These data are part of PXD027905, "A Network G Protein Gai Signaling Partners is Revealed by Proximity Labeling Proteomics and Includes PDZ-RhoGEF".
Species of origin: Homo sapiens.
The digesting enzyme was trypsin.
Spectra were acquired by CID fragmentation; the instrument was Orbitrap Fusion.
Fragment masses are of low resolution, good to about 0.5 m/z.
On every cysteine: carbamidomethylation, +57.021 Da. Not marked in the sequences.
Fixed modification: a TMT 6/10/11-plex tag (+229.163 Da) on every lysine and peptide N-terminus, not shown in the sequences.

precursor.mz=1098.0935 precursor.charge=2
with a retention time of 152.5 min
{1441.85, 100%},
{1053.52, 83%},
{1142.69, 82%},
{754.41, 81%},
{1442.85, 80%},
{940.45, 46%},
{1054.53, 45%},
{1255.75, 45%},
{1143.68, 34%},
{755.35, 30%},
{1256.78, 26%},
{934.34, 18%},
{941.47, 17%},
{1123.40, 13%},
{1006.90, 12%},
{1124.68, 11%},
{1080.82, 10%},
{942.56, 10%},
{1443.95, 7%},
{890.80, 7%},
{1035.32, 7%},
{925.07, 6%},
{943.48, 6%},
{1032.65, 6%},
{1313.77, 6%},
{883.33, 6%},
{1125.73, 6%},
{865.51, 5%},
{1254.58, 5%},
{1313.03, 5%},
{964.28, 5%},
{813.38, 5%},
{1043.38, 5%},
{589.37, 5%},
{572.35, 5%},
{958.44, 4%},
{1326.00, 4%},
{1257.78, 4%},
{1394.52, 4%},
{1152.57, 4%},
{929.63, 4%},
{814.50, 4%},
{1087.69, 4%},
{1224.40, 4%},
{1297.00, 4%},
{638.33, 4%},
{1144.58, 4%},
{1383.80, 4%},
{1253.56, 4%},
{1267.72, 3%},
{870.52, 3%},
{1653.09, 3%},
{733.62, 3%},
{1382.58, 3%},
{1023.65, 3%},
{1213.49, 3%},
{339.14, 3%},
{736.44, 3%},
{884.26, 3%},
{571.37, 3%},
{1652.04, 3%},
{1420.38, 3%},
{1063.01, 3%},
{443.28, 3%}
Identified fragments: b(3) at 572.35, y(6)-H2O at 736.44, y(6) at 754.41, y(6) isotope at 755.35, b(5) at 813.38, y(7)-H2O at 865.51, y(7) at 883.33, y(7) isotope at 884.26, y(8) at 940.45, y(8) isotope at 941.47, b(6) at 942.56, b(6) isotope at 943.48, y(9) at 1053.52, y(9) isotope at 1054.53, b(8)-H2O at 1124.68, b(8) at 1142.69, b(8) isotope at 1143.68, y(10) at 1152.57, y(11) at 1253.56, b(9) at 1255.75, b(9) isotope at 1256.78, b(11) at 1441.85, b(11) isotope at 1442.85, b(13) at 1652.04, b(13) isotope at 1653.09
Peptide: TIQQLETVLGEPLQSYF (confident)
Modifications: only the fixed ones | Calculated monoisotopic mass: 2194.1724 Da | Bonds covered: 9 of 16 | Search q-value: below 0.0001 | Source protein: HEAT repeat-containing protein 1 (HEATR1, Q9H583) | Taxon: Homo sapiens | Residues the ladder does not order: T1-Q3, Q4-L5, P12-L13, Q14-F17